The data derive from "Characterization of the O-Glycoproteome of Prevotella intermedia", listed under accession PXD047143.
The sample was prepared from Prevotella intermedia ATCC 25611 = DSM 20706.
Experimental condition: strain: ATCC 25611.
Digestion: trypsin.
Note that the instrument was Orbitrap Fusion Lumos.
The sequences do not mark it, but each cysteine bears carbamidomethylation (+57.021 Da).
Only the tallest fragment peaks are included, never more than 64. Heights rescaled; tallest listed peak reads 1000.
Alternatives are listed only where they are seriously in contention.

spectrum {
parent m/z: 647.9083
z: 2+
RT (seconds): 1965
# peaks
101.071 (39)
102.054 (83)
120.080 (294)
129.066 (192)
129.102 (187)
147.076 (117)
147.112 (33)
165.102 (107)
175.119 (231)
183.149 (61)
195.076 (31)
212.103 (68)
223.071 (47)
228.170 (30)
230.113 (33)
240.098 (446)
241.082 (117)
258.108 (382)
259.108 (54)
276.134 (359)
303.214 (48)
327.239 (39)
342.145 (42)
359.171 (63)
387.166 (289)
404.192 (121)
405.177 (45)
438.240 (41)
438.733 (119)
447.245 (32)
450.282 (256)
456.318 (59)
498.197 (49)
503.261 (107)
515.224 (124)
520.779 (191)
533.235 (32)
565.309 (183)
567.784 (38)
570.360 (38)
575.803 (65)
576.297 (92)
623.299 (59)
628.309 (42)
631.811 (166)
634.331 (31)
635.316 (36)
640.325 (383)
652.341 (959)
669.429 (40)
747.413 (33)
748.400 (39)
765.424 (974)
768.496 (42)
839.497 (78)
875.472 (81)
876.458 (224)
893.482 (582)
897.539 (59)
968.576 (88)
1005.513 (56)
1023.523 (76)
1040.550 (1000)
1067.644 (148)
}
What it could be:
  KVVAEVVNPLVK (highly likely)
Modifications: none | Theoretical neutral mass: 1293.8020 Da | Error: +0.0 ppm | Matched intensity: 9% | Cleavages seen: 8 of 11 | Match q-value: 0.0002 | Organism: Prevotella intermedia | Measured neutral mass: 1293.802 Da | Termini: one end was not made by the enzyme
Ion assignments:
imm E: 102.054
y1-18: 129.102
y1: 147.112
b2: 228.170
b3: 327.239
y4: 456.318
y5: 570.360
y6: 669.429
y7: 768.496
b8: 839.497
y8: 897.539
y9: 968.576
y10: 1067.644